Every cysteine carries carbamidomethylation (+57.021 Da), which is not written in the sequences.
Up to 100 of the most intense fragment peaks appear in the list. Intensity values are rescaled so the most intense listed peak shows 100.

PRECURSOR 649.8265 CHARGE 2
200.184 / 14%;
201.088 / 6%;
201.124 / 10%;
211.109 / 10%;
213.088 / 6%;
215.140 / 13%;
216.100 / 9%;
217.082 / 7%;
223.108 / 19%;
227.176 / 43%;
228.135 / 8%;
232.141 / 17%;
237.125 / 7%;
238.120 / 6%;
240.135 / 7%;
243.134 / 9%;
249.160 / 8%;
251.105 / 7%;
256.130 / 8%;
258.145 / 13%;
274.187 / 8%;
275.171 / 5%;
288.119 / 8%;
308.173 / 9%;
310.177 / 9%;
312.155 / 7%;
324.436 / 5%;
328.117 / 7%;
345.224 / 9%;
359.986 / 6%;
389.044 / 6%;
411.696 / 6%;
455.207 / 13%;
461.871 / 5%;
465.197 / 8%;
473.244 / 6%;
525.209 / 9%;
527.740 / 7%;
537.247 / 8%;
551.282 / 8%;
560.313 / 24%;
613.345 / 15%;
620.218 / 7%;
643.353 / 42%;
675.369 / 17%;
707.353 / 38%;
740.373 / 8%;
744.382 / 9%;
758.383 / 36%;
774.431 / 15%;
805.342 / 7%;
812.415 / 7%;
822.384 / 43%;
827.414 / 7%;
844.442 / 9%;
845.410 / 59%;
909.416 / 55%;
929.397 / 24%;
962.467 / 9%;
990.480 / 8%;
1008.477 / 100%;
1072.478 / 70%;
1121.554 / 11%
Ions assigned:
227.176	b2
232.141	y2
345.224	y3
411.696	y7^2
455.207	y8^2
527.740	y9-18^2
560.313	y5
643.353	y6-64
707.353	y6
758.383	y7-64
805.342	y7-17
822.384	y7
845.410	y8-64
909.416	y8
1008.477	y9-64
1072.478	y9
1121.554	y10-64
Potential peptides:
- LIYSN[+0.9840]M[+15.9949]NTLGR [confident]
PTMs: deamidation on N5 and oxidation on M6
Monoisotopic mass: 1297.6336 Da
Error: +3.7 ppm
Explained intensity: 58%
Backbone bonds with an ion: 7 of 10
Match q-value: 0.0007

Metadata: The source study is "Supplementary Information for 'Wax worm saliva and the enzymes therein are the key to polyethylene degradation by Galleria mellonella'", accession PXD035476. The origin of the sample is Galleria mellonella. The sample: material: saliva; time: larva; medium: beeswax. The protein sample was treated with trypsin for digestion. The experiment used Q Exactive HF as its mass spectrometer.